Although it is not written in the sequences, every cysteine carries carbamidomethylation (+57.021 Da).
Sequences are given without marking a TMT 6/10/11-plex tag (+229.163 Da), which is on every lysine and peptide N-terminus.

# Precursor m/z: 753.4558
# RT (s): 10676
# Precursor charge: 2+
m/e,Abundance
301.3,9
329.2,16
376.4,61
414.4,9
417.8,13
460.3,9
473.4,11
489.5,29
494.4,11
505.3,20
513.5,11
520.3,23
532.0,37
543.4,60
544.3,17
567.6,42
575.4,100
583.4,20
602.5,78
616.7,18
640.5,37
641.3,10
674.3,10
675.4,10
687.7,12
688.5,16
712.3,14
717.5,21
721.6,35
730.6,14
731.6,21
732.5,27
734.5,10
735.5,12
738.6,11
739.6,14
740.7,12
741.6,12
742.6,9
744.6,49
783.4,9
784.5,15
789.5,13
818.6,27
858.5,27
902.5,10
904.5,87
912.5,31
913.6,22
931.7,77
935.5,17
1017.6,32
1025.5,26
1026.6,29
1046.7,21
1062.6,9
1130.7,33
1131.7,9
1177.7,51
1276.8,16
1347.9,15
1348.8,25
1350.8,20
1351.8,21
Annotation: 376.4 = y1 +K, 489.5 = y2 +I, 602.5 = y3 +I, 717.5 = y4 +D, 818.6 = y5 +T, 931.7 = y6 +I, 1046.7 = y7 +D, 1177.7 = y8 +M, 329.2 = b1 +V, 460.3 = b2 +M, 575.4 = b3 +D, 688.5 = b4 +I, 789.5 = b5 +T, 904.5 = b6 +D, 1017.6 = b7 +I, 1130.7 = b8 +I, 301.3 = a1, 744.6 = p-H2O^2, 1131.7 = b8+i
Candidate peptides:
1) VMDITDIIK	confident, 99%
Theoretical neutral mass: 1504.8940 Da | Mass error: +2.0 ppm | Matched intensity: 46% | Protein: Dedicator of cytokinesis protein 2 (DOCK2, Q92608) | Cleavage: one end was not made by the enzyme | Residues the ladder does not order: none

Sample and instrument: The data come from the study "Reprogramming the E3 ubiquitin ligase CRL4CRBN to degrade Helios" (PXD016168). In terms of species, the sample is from Homo sapiens. Conditions of this sample: run type: fraction series; strain: Jurkat; material: cells; health: T-cell acute lymphoblastic leukemia cell line; time: 4 hours; tmt channels: vehicle (DMSO) x3, ALV1 1 µM, ALV2 1 µM; fraction: 11. The digestion used trypsin. The peptide ions were fragmented by CID; the mass spectrometer was Orbitrap Fusion Lumos. Low-resolution MS/MS; allow 0.5 m/z on fragment masses.